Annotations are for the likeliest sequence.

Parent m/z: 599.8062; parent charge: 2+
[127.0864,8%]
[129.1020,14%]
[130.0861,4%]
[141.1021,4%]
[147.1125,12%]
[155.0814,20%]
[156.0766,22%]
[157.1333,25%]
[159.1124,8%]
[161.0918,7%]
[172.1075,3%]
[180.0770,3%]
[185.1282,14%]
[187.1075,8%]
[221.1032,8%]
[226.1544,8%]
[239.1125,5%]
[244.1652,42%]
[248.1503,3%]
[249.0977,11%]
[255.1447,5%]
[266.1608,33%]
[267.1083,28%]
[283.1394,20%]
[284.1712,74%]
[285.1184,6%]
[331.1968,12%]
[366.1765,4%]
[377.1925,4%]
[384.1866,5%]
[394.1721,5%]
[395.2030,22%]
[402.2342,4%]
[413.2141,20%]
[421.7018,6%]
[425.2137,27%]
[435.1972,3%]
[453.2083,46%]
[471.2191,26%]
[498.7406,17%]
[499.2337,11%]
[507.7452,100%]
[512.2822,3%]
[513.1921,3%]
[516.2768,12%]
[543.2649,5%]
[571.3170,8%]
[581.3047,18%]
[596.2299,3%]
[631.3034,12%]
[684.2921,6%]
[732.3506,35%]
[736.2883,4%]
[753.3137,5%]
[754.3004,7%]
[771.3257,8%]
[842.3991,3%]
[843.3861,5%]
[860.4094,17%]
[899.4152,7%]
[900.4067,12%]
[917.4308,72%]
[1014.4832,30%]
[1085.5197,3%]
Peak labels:
* 127.0864 = internal PG-CO
* 129.1020 = y1-H2O
* 130.0861 = y1-NH3
* 147.1125 = y1
* 155.0814 = internal PG
* 157.1333 = a2
* 185.1282 = b2
* 226.1544 = y2-H2O
* 244.1652 = y2
* 283.1394 = internal PGQ
* 331.1968 = y3
* 384.1866 = internal PGQT
* 402.2342 = y4
* 421.7018 = y8-H2O(2+)
* 498.7406 = y10-H2O(2+)
* 499.2337 = y10-NH3(2+)
* 507.7452 = y10(2+)
* 516.2768 = y5
* 543.2649 = y11(2+)
* 631.3034 = y6
* 732.3506 = y7
* 842.3991 = y8-H2O
* 843.3861 = y8-NH3
* 860.4094 = y8
* 899.4152 = y9-H2O
* 900.4067 = y9-NH3
* 917.4308 = y9
* 1014.4832 = y10
* 1085.5197 = y11
Sequence: IAPGQTDNASPK, confident, 99%
Mods: none; Precursor error: -0.9 ppm; Stretches of unproven order: none

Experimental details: The sample under study is from Marchantia polymorpha. The protein sample was treated with trypsin for digestion. Data were collected with HCD fragmentation on Orbitrap Exploris 480.